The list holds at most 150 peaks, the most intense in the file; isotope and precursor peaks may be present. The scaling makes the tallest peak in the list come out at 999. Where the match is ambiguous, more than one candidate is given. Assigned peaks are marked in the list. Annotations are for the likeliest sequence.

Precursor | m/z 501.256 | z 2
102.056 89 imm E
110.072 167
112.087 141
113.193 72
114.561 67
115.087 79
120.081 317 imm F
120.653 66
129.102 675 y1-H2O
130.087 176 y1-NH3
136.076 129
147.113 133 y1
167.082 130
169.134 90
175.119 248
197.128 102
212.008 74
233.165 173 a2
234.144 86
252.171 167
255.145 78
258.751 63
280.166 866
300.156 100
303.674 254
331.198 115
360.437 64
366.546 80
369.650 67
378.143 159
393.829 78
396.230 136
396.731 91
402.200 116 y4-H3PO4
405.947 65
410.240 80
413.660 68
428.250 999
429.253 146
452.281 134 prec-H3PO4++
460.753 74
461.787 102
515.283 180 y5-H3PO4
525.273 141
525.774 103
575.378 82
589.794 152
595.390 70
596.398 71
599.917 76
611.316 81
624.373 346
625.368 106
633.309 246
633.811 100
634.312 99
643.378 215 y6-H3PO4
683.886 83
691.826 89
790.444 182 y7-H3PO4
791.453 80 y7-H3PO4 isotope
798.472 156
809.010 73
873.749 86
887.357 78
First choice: IFKLGS(+79.97)EK
Reliability: high
Modifications: phosphorylation on S6
Chemical formula: C43H73N10O15P
Theoretical neutral mass: 1000.4994 Da
Source protein: STE20-like serine/threonine-protein kinase (SLK, Q9H2G2)
Position in protein: 9-16
Residues the ladder does not order: I1-E7

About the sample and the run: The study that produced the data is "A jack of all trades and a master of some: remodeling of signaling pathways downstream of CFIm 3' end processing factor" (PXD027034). Biological source: Homo sapiens. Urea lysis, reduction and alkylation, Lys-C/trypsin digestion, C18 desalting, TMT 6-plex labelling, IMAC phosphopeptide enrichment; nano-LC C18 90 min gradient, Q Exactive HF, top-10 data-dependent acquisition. Conditions of this sample: material: cultured cells (cell line). Run on Q Exactive HF.